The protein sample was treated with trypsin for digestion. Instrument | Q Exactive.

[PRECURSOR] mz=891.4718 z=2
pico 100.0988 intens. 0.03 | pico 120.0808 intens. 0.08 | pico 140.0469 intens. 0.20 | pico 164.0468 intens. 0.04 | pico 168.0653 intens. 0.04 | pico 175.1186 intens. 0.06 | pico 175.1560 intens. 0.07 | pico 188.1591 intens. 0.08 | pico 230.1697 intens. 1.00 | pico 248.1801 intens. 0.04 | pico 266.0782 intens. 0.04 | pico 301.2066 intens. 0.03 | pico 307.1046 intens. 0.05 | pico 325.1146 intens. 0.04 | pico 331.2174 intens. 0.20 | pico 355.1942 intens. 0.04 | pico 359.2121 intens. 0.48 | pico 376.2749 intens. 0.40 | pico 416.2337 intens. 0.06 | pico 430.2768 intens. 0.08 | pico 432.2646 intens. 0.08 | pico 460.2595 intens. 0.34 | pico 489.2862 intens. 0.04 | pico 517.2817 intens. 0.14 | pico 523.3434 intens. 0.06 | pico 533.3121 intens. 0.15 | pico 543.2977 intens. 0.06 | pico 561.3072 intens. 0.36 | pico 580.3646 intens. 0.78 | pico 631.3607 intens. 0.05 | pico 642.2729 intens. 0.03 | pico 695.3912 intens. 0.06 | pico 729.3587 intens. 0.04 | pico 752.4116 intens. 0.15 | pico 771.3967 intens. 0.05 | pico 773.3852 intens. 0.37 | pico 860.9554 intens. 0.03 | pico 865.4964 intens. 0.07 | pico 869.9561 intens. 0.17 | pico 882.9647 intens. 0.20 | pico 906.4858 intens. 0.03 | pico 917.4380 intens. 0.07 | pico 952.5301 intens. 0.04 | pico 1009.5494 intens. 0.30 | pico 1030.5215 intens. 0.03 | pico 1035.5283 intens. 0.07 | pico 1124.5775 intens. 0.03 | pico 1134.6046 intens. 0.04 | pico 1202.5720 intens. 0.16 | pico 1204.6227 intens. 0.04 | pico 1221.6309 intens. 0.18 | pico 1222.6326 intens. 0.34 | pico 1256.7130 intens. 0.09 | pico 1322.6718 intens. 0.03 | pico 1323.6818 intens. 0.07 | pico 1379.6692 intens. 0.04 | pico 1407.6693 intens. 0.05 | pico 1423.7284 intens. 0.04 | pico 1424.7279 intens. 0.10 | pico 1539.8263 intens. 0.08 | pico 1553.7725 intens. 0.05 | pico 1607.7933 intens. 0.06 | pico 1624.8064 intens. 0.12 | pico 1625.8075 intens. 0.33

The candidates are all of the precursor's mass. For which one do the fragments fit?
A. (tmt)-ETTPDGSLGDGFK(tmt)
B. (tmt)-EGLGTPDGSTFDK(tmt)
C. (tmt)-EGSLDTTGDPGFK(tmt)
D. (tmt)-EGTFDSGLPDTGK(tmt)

The answer is A. Matched b and y fragment ions: 19 for A, 4 for B, 7 for C and 5 for D.

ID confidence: high
Peak assignments: 376.2749 = y(1); 523.3434 = y(2); 580.3646 = y(3); 695.3912 = y(4); 752.4116 = y(5); 865.4964 = y(6); 952.5301 = y(7); 1009.5494 = y(8); 1124.5775 = y(9); 1221.6309 = y(10); 1322.6718 = y(11); 1423.7284 = y(12); 359.2121 = b(1); 460.2595 = b(2); 561.3072 = b(3); 773.3852 = b(5); 917.4380 = b(7); 1030.5215 = b(8); 1202.5720 = b(10); 543.2977 = b(3)-H2O; 331.2174 = a(1); 432.2646 = a(2); 533.3121 = a(3); 120.0808 = immonium F; 230.1697 = whole tag